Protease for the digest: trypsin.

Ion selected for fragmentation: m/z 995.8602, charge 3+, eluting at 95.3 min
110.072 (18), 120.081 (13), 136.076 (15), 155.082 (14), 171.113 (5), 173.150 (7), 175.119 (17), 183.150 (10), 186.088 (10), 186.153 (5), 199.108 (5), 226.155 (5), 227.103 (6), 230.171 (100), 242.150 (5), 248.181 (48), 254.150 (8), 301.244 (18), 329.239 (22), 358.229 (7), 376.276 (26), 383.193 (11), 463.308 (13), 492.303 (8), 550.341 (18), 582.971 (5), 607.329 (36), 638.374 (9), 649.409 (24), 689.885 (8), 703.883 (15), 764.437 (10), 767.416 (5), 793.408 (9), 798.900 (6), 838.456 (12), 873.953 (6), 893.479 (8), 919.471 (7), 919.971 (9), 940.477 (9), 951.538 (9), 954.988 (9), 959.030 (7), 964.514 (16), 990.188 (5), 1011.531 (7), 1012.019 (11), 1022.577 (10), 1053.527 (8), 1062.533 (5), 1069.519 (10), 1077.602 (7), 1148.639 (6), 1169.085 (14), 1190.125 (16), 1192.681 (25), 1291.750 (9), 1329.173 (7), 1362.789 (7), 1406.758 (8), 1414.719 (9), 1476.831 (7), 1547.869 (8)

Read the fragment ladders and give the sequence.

A precursor at m/z 995.8602 with charge 3+ means a neutral mass of 2984.559 Da.

y series from the C-terminal end, starting value H2O + H+ (19.018):
y1 376.276: +357.258 = K(+229.16)
y2 463.308: +87.032 = S
y3 550.341: +87.033 = S
y4 649.409: +99.068 = V
y5 764.437: +115.028 = D
y6 893.479: +129.042 = E
y7 964.514: +71.035 = A
y8 1077.602: +113.088 = L/I
y9 1148.639: +71.037 = A
Taking the last y ion from MH+ leaves 1836.93 = a stretch that the mass alone does not identify

Start at 1.007 (a proton) and follow the b series from the N-terminus:
b1 329.239: +328.232 = V with the terminal +229.16
b2 492.303: +163.064 = Y
b3 607.329: +115.026 = D
b4 793.408: +186.079 = W
b5 940.477: +147.069 = F
b6 1069.519: +129.042 = E

The complement of y 1148.639 lies 768.42 from b 1069.519: a stretch that the mass alone does not identify

Reading, N- to C-terminus: (tmt)-VYDWFE<768.42>ALAEDVSSK(tmt) (unresolved stretches are given as masses). Each L may be isoleucine.

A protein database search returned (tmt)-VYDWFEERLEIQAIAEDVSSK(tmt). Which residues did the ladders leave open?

The gap of 768.42 is ERLEIQ, calculated 768.413.
Peptide mass: 2984.554 Da (calculated).

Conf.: firm, 99%
Annotation: 376.276: y1, 463.308: y2, 550.341: y3, 649.409: y4, 764.437: y5, 893.479: y6, 964.514: y7, 1077.602: y8, 1148.639: y9, 959.030: y15++, 1190.125: y18++, 1329.173: y20++, 329.239: b1, 492.303: b2, 607.329: b3, 793.408: b4, 940.477: b5, 1069.519: b6, 798.900: b10++, 919.471: b12++, 954.988: b13++, 1011.531: b14++, 1169.085: b17++, 301.244: a1, 990.188: p-NH3+++, 242.150: int IQ, 120.081: immonium F, 136.076: immonium Y, 230.171: whole tag, 919.971: b12++ M+1